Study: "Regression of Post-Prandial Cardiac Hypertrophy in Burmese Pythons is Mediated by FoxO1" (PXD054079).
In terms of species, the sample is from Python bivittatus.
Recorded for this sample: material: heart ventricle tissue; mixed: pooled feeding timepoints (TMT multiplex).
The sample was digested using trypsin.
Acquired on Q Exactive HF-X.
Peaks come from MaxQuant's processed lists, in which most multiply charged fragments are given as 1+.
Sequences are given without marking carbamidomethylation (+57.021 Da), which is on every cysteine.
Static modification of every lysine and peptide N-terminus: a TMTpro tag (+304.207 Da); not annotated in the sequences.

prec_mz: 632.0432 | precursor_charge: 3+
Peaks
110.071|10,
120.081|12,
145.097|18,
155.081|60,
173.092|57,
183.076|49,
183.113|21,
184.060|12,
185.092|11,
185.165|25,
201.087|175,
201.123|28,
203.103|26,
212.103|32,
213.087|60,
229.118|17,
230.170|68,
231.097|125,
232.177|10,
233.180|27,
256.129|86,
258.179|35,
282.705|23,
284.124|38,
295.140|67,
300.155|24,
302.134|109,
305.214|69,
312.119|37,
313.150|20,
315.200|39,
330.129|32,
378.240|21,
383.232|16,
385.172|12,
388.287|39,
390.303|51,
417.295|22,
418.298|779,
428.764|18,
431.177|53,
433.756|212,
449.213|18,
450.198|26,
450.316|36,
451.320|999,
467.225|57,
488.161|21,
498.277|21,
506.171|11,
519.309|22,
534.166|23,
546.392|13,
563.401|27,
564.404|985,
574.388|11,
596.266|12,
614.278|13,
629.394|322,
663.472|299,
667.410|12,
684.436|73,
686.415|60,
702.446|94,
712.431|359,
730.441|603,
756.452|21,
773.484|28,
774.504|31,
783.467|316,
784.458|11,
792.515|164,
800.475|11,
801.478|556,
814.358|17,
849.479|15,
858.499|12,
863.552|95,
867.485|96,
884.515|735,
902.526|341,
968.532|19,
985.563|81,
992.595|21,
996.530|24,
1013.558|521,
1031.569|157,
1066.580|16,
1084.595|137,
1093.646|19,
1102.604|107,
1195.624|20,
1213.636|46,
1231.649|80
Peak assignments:
mz,ion
145.10,internal TA-CO
155.08,internal TA-H2O
173.09,internal TA
183.08,internal EA-H2O
201.09,internal EA
201.12,internal EV-CO
203.10,internal TE-CO
212.10,internal PN
213.09,internal TE-H2O
229.12,internal EV
231.10,internal TE
282.71,y2^2
284.12,internal ATE-H2O
295.14,internal PNT-H2O
300.16,internal AEV
302.13,internal ATE
305.21,tag ion
312.12,internal EAE-H2O
313.15,internal PNT
330.13,internal EAE
390.30,a1
418.30,b1
431.18,internal TEAE
451.32,y1
546.39,y2-H2O
564.40,y2
614.28,internal PNTATE
629.39,b3
663.47,y3
702.45,a4
712.43,b4-H2O
730.44,b4
773.48,a5
774.50,y4-H2O
783.47,b5-H2O
784.46,b5-NH3
792.52,y4
801.48,b5
863.55,y5
884.52,b6-H2O
902.53,b6
992.60,y6
1013.56,b7-H2O
1031.57,b7
1084.60,b8-H2O
1093.65,y7
1102.60,b8
1213.64,b9-H2O
1231.65,b9
Possible peptides: {"LPNTATEAEVLK": "99%"}
Formula: C72[13C]14H146N16[15N]4O26 | Monoisotopic mass: 1893.1068 Da | Matched intensity: 86% | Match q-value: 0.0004 | From protein: C-1-tetrahydrofolate synthase, cytoplasmic (LOC103050569, A0A9F2R0I5) | Position in protein: 72-83 | Organism: Python bivittatus | Precursor neutral mass: 1893.108 Da